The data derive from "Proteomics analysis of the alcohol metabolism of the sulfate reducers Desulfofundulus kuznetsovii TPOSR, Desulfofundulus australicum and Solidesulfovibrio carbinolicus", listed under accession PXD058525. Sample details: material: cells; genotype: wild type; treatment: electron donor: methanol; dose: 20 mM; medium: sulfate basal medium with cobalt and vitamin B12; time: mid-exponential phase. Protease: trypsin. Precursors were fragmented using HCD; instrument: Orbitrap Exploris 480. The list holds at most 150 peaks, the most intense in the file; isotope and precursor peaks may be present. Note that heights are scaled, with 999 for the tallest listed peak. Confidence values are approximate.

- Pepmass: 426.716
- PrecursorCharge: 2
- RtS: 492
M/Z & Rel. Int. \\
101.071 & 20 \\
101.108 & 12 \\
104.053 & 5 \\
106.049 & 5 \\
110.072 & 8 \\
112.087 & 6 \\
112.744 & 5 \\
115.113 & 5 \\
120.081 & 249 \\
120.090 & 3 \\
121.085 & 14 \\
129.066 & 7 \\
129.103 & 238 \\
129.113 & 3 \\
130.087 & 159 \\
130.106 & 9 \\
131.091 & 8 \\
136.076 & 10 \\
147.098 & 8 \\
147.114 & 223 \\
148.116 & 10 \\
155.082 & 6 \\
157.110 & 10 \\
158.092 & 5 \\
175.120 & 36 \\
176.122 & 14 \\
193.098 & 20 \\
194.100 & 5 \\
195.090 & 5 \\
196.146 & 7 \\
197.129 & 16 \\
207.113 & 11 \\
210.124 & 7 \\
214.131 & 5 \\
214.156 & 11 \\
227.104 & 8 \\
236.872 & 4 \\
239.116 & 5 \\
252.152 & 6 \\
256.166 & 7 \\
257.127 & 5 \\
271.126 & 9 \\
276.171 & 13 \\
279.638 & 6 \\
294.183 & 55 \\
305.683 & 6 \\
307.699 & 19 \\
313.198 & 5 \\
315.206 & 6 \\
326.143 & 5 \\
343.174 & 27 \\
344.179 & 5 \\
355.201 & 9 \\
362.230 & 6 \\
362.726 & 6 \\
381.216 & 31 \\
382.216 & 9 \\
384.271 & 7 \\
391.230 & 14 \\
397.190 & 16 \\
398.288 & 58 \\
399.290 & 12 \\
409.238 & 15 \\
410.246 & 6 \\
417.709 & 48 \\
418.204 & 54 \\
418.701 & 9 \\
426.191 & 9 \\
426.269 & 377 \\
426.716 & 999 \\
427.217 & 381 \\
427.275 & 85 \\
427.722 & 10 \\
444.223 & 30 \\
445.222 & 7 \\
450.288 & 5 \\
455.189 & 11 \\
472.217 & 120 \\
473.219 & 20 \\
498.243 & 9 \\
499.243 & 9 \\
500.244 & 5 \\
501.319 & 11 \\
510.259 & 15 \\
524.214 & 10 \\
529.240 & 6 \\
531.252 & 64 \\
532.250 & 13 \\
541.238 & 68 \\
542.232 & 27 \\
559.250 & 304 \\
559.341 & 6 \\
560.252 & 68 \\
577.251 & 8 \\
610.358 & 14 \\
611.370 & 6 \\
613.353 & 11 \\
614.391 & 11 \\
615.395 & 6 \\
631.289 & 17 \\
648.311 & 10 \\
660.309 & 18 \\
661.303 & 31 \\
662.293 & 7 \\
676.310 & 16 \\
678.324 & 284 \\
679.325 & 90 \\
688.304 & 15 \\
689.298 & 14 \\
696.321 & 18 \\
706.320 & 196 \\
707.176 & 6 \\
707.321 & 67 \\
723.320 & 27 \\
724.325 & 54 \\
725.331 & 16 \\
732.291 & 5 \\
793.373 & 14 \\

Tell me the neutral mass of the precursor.
M = (m/z − 1.00728) × 2 = 851.417 Da.

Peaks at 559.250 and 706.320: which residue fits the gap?
The match is phenylalanine (F): gap 147.070, residue mass 147.068.

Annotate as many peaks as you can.
147.114 y1 +K, 294.183 y2 +F, 381.216 y3 +S, 510.259 y4 +E, 696.321 y6 +GE, 214.131 b2 +RG, 343.174 b3 +E, 472.217 b4 +E, 559.250 b5 +S, 706.320 b6 +F, 129.103 y1-H2O, 130.087 y1-NH3, 276.171 y2-H2O, 455.189 b4-NH3, 541.238 b5-H2O, 271.126 b5-H2O²⁺, 688.304 b6-H2O, 689.298 b6-NH3, 129.113 a1, 444.223 a4, 531.252 a5, 678.324 a6, 417.709 prec-H2O²⁺, 418.204 prec-NH3²⁺, 426.716 prec²⁺, 101.108 K immonium, 112.087 R-NH3 immonium, 120.081 F immonium, 121.085 F immonium iso1, 130.106 y1-H2O iso1, 131.091 y1-NH3 iso1, 148.116 y1 iso1, 344.179 b3 iso1, 382.216 y3 iso1, 418.701 prec-NH3²⁺ iso1, 427.217 prec²⁺ iso1, 427.722 prec²⁺ iso2, 445.222 a4 iso1, 473.219 b4 iso1, 560.252 b5 iso1, 679.325 a6 iso1, 707.321 b6 iso1

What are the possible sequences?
{"RGEESFK": "99%"}

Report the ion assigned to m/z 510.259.
Identity of m/z 510.259: y4 - the last 4 residues (ESFK), charge 1+.

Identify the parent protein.
1-deoxy-D-xylulose-5-phosphate synthase (dxs, A0A4V0YQT4, Solidesulfovibrio carbinolicus), residues 232 to 238.